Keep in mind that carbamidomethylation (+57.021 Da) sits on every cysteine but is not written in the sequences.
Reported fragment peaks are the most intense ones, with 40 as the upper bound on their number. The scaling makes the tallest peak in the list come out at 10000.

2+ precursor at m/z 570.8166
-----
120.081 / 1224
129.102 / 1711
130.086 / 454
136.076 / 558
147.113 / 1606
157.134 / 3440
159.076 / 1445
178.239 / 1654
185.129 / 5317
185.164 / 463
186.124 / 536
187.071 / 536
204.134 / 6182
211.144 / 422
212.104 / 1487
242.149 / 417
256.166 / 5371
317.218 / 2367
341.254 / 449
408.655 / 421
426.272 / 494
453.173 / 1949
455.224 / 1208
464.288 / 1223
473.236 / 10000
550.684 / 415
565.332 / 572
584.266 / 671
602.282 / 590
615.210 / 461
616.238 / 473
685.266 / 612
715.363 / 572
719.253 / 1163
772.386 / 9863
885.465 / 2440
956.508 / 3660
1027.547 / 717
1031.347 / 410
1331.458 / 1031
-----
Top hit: LAALGLEPGDGK
Estimated probability: 99%
Elemental formula: C50H85N13O17
Calculated mass: 1139.6186 Da
Matched intensity: 74%
Backbone bonds with an ion: 9 of 11
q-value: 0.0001
Observed mass: 1139.619 Da
Order not shown by the fragments: P8-D10
Peaks accounted for:
m/z 473.236: y5
m/z 772.386: y8
m/z 204.134: y2
m/z 256.166: b3
m/z 185.129: b2
m/z 956.508: y10
m/z 157.134: a2
m/z 885.465: y9
m/z 129.102: y1-H2O
m/z 147.113: y1
m/z 455.224: y5-H2O
m/z 1027.547: y11
m/z 584.266: y6-H2O
m/z 602.282: y6
m/z 715.363: y7
m/z 186.124: y2-H2O
m/z 426.272: b5
m/z 130.086: y1-NH3
m/z 242.149: internal ALG

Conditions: Species in the dataset: Spodoptera frugiperda and Trichoplusia ni. Conditions of this sample: strain: High Five; material: cells; extract: tryptic peptides, high pH reversed-phase prefractionated; method: MaxQuant Andromeda peak list, HCD FTMS. The protease here was trypsin. Where isotope peaks gave a fragment's charge, it was converted to its singly charged m/z.